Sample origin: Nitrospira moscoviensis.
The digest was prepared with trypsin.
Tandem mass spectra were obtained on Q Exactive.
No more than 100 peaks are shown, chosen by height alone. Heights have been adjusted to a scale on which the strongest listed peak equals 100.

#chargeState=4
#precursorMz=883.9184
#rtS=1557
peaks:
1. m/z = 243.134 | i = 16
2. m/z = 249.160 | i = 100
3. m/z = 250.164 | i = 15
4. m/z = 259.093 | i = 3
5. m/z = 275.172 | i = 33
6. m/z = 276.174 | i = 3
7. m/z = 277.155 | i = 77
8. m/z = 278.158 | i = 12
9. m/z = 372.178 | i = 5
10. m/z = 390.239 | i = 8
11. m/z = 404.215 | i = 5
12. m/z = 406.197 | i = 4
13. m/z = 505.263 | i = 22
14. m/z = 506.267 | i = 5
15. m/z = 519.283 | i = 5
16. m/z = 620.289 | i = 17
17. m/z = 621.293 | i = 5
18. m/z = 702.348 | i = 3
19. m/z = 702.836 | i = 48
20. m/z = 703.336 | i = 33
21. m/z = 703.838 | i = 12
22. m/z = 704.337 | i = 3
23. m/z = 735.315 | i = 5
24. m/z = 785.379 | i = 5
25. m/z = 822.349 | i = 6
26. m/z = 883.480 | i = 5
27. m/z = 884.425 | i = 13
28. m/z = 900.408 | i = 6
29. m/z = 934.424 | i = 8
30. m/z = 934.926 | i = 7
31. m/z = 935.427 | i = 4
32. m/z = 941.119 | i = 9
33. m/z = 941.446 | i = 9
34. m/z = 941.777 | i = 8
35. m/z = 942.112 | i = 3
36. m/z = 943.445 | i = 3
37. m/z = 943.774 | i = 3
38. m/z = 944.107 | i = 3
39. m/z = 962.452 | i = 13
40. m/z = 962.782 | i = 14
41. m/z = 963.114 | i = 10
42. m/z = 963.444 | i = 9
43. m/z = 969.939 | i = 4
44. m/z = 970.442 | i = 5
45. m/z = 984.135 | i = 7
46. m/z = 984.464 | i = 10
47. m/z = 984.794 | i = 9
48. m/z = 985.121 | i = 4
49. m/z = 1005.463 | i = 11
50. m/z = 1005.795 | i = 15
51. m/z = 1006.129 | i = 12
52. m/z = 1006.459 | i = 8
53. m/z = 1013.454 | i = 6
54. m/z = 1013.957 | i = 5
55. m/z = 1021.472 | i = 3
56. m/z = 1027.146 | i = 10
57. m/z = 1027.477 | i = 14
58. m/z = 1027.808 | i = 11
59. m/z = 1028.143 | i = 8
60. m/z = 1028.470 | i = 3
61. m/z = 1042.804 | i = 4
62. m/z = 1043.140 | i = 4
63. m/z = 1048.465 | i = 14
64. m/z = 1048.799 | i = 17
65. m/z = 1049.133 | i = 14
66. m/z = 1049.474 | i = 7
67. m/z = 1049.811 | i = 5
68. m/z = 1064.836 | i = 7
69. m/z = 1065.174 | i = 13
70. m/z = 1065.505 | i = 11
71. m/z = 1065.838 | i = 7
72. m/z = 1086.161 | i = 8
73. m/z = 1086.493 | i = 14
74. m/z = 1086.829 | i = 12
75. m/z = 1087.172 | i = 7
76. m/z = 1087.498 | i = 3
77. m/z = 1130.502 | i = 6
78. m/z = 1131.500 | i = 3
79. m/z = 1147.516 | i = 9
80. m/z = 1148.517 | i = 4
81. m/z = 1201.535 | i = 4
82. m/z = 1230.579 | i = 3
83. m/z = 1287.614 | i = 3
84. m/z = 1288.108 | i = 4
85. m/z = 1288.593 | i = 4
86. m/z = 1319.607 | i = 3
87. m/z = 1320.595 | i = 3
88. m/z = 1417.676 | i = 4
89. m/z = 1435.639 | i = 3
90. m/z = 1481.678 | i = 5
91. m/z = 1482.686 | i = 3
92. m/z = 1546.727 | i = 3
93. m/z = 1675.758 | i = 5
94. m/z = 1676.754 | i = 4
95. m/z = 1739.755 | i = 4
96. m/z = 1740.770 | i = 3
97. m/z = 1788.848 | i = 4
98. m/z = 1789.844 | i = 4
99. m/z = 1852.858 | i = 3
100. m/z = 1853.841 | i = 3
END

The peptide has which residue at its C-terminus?
The residue is lysine (K).

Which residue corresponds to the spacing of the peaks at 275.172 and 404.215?
A gap of 129.043 fits glutamate (E), residue mass 129.043.

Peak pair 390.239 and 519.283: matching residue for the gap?
The gap amounts to 129.044; the matching residue is glutamate (E) at residue mass 129.043.

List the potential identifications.
#1 YLIEEGGIDRTM(ox)ISAGGYADTRPVESN(deam)DTEAGK 0.99

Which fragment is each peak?
275.172 [y(3)]; 404.215 [y(4)]; 505.263 [y(5)]; 620.289 [y(6)]; 735.315 [y(7)]; 822.349 [y(8)]; 1147.516 [y(11)]; 702.836 [y(13)++]; 934.424 [y(18)++]; 969.939 [y(19)++]; 1013.454 [y(20)++]; 943.445 [y(27)+++]; 962.452 [y(28)+++]; 1005.463 [y(29)+++]; 1048.465 [y(30)+++]; 1086.161 [y(31)+++]; 277.155 [b(2)]; 390.239 [b(3)]; 519.283 [b(4)]; 249.160 [a(2)]; 243.134 [int(IE)]; 259.093 [int(EE)]; 372.178 [int(IEE)]; 250.164 [a(2) isotope]; 276.174 [y(3) isotope]; 278.158 [b(2) isotope]; 506.267 [y(5) isotope]; 621.293 [y(6) isotope]; 703.336 [y(13)++ isotope]; 703.838 [y(13)++ 2nd isotope]; 704.337 [y(13)++ 3rd isotope]; 934.926 [y(18)++ isotope]; 935.427 [y(18)++ 2nd isotope]; 943.774 [y(27)+++ isotope]; 944.107 [y(27)+++ 2nd isotope]; 962.782 [y(28)+++ isotope]; 963.114 [y(28)+++ 2nd isotope]; 963.444 [y(28)+++ 3rd isotope]; 970.442 [y(19)++ isotope]; 1005.795 [y(29)+++ isotope]; 1006.129 [y(29)+++ 2nd isotope]; 1006.459 [y(29)+++ 3rd isotope]; 1013.957 [y(20)++ isotope]; 1048.799 [y(30)+++ isotope]; 1049.133 [y(30)+++ 2nd isotope]; 1049.474 [y(30)+++ 3rd isotope]; 1086.493 [y(31)+++ isotope]; 1086.829 [y(31)+++ 2nd isotope]; 1087.172 [y(31)+++ 3rd isotope]; 1148.517 [y(11) isotope]

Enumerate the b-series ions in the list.
b2, b3 and b4.

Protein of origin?
OmpA-like domain-containing protein (NITMOv2_2507, A0A0K2GD97), residues 458 to 490.